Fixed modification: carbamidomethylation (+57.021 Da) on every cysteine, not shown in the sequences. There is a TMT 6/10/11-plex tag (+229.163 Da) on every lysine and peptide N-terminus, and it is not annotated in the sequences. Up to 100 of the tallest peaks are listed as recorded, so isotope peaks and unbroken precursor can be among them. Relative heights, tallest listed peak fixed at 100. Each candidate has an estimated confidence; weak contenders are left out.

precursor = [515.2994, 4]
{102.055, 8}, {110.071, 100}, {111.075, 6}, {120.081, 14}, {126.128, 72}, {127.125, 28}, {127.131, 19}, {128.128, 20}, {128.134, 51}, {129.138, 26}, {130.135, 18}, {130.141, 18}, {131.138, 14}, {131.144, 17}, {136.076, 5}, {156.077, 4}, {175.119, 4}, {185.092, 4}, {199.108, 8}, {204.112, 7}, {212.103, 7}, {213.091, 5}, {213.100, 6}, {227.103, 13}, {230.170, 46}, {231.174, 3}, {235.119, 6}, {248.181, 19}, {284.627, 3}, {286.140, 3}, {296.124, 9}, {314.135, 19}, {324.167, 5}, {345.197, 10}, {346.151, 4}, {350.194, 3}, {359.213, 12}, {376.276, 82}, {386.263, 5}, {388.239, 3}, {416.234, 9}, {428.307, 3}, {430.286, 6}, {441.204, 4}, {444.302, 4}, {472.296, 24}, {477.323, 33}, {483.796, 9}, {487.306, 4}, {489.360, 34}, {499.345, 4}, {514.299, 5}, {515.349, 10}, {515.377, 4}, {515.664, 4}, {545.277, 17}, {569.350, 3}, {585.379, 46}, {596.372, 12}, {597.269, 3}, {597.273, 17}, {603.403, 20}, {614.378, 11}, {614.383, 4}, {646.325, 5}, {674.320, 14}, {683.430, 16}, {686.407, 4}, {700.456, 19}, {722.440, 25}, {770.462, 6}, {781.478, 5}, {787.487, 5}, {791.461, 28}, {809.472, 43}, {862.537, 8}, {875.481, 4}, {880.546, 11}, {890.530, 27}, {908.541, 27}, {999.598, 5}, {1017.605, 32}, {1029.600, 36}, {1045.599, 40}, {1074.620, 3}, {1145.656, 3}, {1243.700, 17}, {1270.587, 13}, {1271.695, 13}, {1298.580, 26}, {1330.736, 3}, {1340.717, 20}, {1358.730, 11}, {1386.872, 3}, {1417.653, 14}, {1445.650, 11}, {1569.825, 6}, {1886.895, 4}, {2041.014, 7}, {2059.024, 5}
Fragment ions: 376.276 [y1 +K] | 489.360 [y2 +L] | 603.403 [y3 +N] | 700.456 [y4 +P] | 787.487 [y5 +S] | 359.213 [b1 +E] | 472.296 [b2 +L] | 585.379 [b3 +L] | 722.440 [b4 +H] | 809.472 [b5 +S] | 908.541 [b6 +V] | 1045.599 [b7 +H] | 1271.695 [b9 +PE] | 1358.730 [b10 +S] | 1569.825 [b12 +PN] | 683.430 [y4-NH3] | 770.462 [y5-NH3] | 791.461 [b5-H2O] | 890.530 [b6-H2O] | 1340.717 [b10-H2O] | 444.302 [a2] | 781.478 [a5] | 880.546 [a6] | 1017.605 [a7] | 1243.700 [a9] | 1330.736 [a10] | 185.092 [int(SP)] | 199.108 [int(PE-CO)] | 212.103 [int(PN)] | 227.103 [int(PE)] | 235.119 [int(HP)] | 296.124 [int(PES-H2O)] | 314.135 [int(PES)] | 324.167 [int(HSV)] | 102.055 [Imm-E] | 110.071 [Imm-H] | 230.170 [tag ion] | 126.128 [reporter ion] | 127.125 [reporter ion] | 127.131 [reporter ion] | 128.128 [reporter ion] | 128.134 [reporter ion] | 129.138 [reporter ion] | 130.135 [reporter ion] | 130.141 [reporter ion] | 131.138 [reporter ion] | 131.144 [reporter ion] | 111.075 [Imm-H M+1] | 231.174 [tag ion M+1]
Assignment: ELLHSVHPESPNLK - 99%
PTMs: only the fixed ones
Molecular formula: C87[13C]8H154N22[15N]2O26
Calculated mass: 2057.1675 Da
From protein: Phosphatidylinositol-3,5-bisphosphate 3-phosphatase MTMR6 (MTMR6, Q9Y217)
Location: 552-565
Measured neutral mass: 2057.168 Da
Stretches of unproven order: P8-E9

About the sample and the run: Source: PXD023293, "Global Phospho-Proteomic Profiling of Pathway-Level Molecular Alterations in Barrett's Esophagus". The sample material stems from Homo sapiens. Recorded for this sample: material: esophageal biopsy; multiplexed: Barrett's esophagus, paired adjacent normal and non-Barrett's control biopsies. The digesting enzyme was trypsin. Instrument for these spectra: Q Exactive HF-X. The peak lists were processed by MaxQuant, which moves fragments of known charge to their 1+ m/z.